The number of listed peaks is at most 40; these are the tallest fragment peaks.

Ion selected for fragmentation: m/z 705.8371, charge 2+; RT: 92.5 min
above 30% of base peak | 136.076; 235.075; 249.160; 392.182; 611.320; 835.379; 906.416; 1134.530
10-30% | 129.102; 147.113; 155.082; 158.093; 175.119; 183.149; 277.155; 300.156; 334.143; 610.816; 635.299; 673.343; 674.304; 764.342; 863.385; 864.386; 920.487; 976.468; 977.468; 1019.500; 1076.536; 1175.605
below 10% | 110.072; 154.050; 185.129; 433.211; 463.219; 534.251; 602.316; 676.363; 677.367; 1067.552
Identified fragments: 147.113: y1+; 534.251: y5+; 635.299: y6+; 764.342: y7+; 835.379: y8+; 906.416: y9+; 1019.500: y10+; 1134.530: y11+; 277.155: b2+; 392.182: b3+; 129.102: y1-H2O+; 249.160: a2+; 185.129: int LA; 300.156: int DLA; 463.219: int YDLA; 136.076: Y immonium
Rank 1: LYDLAAETNSDAK
How sure: very likely
Modifications: none
Calculated mass: 1409.6674 Da
Precursor error: -5.5 ppm
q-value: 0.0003
Protein match: HMG-coA reductase degradation 3, isoform A (Hrd3, Q9V415)
Neutral mass: 1409.660 Da
Stretches of unproven order: L1-Y2, N9-A12

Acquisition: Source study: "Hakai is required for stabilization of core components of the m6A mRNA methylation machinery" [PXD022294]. This one is from Drosophila melanogaster. Conditions of this sample: strain: S2R+; material: cells; genotype: control knockdown (lacZ dsRNA). Proteins were proteolysed with trypsin. The fragmentation method was HCD, and the measurements were made on Q Exactive Plus.